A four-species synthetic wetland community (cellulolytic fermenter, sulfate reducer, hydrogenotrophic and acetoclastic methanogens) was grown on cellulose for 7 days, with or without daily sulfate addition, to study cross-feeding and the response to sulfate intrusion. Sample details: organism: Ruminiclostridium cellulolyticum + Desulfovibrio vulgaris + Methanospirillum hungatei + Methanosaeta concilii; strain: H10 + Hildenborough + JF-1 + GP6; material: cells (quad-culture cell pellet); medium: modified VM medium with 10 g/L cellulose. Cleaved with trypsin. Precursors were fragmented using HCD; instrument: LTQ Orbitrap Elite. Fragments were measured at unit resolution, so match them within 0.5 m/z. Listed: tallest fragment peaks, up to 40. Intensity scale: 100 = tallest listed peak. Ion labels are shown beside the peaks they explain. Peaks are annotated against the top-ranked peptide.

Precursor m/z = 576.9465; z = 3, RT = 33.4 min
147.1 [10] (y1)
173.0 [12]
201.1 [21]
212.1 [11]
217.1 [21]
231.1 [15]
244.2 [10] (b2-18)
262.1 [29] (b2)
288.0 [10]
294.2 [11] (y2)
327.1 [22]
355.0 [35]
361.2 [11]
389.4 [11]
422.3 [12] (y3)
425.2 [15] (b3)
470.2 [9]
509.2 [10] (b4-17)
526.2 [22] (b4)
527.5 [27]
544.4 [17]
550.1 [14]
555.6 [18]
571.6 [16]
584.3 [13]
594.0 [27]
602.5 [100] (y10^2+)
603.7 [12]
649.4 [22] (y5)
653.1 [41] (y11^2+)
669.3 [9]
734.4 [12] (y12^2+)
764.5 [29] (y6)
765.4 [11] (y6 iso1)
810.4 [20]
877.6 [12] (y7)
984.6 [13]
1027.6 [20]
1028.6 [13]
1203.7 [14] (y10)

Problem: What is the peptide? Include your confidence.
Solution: M[+15.9949]NYTPNDLDNIKFK
Confidence in the match: 0.99

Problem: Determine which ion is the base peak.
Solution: m/z 602.5 = y10^2+; the last 10 residues (PNDLDNIKFK), charge 2+.

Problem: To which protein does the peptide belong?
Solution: DivIVA family protein (Ccel_0600, B8I757, Ruminiclostridium cellulolyticum), residues 1 to 14.